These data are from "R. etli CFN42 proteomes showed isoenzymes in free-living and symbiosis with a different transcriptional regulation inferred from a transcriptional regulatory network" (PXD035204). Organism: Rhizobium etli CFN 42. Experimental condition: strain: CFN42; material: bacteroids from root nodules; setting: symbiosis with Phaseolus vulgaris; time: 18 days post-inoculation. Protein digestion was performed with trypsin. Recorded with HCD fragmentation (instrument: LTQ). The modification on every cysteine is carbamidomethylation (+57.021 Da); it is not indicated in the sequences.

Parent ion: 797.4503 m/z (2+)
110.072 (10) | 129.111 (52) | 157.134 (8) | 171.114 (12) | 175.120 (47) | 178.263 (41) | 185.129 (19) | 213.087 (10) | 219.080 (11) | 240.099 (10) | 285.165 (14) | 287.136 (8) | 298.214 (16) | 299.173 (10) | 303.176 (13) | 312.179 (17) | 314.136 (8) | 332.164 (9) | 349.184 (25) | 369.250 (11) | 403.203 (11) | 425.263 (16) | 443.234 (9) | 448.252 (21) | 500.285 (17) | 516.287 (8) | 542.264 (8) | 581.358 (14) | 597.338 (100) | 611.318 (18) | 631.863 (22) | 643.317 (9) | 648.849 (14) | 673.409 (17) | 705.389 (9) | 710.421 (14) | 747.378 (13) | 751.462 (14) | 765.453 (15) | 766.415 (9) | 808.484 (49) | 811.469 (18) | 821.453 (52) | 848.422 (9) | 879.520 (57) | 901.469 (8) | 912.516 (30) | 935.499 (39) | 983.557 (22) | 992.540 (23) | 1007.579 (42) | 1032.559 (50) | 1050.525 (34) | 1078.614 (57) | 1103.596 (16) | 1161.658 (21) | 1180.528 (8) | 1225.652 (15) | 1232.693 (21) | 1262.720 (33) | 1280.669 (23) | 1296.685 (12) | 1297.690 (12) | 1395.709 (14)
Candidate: LAIAM(ox)AQAGGLGVIHR (confident)
Modifications: oxidation on M5
Elemental formula: C69H120N22O19S
Monoisotopic mass: 1592.8821 Da
Mass error: +2.5 ppm
Explained intensity: 39%
Cleavages seen: 12 of 15
Source protein: Inosine-5'-monophosphate dehydrogenase (guaB, Q2KC31)
Position in protein: 62-77
Neutral mass: 1592.886 Da
Residues the ladder does not order: L1-A2, G10-L11, G12-V13
Peak annotations: immonium H (110.072) | a2 (157.134) | y1 (175.120) | b2 (185.129) | b3 (298.214) | internal AGGL (299.173) | y2 (312.179) | internal IAM(ox) (332.164) | b4 (369.250) | internal AIAM(ox) (403.203) | y3 (425.263) | b5 (516.287) | y5 (581.358) | y13^2 (648.849) | y14^2 (705.389) | y7 (751.462) | precursor-CH4SO^2 (765.453) | y8 (808.484) | y9 (879.520) | y10 (1007.579) | y11 (1078.614) | y12-CH4SO (1161.658) | y12 (1225.652) | y13-CH4SO (1232.693) | y13 (1296.685) | y13 M+1 (1297.690)